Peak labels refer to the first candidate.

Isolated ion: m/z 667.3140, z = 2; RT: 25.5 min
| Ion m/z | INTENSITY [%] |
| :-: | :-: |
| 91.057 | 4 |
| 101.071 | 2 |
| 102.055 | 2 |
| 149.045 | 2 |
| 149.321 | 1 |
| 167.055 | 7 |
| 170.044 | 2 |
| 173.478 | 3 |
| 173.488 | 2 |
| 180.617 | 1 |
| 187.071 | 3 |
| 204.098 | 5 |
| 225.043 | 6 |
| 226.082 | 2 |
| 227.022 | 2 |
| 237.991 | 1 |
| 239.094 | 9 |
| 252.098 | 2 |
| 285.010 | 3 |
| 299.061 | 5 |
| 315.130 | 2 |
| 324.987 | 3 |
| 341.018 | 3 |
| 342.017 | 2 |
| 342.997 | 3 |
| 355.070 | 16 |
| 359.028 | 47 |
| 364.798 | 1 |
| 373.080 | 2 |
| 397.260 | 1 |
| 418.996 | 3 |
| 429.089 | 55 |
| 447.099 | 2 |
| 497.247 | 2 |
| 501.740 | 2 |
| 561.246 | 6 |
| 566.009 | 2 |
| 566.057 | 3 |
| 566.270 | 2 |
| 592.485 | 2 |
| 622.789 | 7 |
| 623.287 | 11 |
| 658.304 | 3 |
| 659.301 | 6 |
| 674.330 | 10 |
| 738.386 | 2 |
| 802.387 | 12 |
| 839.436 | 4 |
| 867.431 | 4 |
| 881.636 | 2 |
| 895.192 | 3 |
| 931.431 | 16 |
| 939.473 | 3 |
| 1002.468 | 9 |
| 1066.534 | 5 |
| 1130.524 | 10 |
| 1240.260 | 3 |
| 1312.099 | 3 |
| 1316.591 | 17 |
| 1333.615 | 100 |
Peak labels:
y2	204.098
b4	561.246
b5	674.330
b6	802.387
b7	931.431
b8	1002.468
b8^2+	501.740
b9	1130.524
b10^2+	622.789
y2-NH3	187.071
y3-NH3	315.130
b4-CH4SO	497.247
b6-CH4SO	738.386
b7-CH4SO	867.431
b9-CH4SO	1066.534
precursor-H2O^2+	658.304
precursor	1333.615
imm. Q	101.071
imm. E	102.055
Rank 1: RM[Oxidation]QELQEAQNA, probability 0.99
Modified residues: oxidation on M2 | Formula: C52H88N18O21S | Precursor mass error: +3.2 ppm | Bonds covered: 7 of 10 | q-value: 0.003 | Species: Homo sapiens

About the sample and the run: The sample was taken from Homo sapiens. Sample conditions: run type: fraction series; strain: SK-N-MC expressing HLA-A*02:01; material: cells; health: Ewing sarcoma; treatment: untreated; extract: HLA class I peptides (bb7.2 immunoprecipitation); fraction: 1. Undigested sample; no protease applied. Measured on Orbitrap Fusion.